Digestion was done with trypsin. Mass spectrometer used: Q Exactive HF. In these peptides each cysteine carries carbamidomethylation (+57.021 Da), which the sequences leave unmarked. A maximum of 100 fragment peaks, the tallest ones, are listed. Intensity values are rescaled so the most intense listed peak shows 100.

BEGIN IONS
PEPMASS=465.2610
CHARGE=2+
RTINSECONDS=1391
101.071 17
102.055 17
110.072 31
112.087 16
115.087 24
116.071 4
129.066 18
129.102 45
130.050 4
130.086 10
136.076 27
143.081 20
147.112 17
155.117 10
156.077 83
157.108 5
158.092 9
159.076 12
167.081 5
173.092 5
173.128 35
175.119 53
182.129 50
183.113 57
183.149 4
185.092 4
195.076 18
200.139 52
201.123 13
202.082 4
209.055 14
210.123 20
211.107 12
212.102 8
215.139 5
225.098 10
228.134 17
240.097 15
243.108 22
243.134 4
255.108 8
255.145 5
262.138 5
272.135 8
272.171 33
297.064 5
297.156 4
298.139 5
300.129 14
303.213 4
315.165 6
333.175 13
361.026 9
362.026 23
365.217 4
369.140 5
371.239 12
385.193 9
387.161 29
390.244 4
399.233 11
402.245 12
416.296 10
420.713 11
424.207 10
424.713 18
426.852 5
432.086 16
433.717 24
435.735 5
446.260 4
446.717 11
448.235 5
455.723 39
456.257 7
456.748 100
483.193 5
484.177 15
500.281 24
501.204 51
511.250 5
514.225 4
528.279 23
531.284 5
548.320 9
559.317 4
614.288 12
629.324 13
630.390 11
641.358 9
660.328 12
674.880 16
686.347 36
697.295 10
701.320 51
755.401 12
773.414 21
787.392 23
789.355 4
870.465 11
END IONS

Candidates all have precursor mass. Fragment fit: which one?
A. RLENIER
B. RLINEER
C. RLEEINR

Option C, RLEEINR. Number of matched b and y ions: 6 for A, 4 for B and 9 for C.

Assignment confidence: 95%
Marked peaks:
parent-NH3++: 456.748
y1+: 175.119
a4+: 500.281
b4+: 528.279
y6+: 773.414
immonium E: 102.055
immonium R-NH3: 112.087
y3+: 402.245
y5+: 660.328
b6+: 755.401
a3+: 371.239
b3+: 399.233
y1-NH3+: 158.092
b5+: 641.358
y2-NH3+: 272.135
parent-H2O++: 456.257
b4-NH3+: 511.250
y4+: 531.284
y1-H2O+: 157.108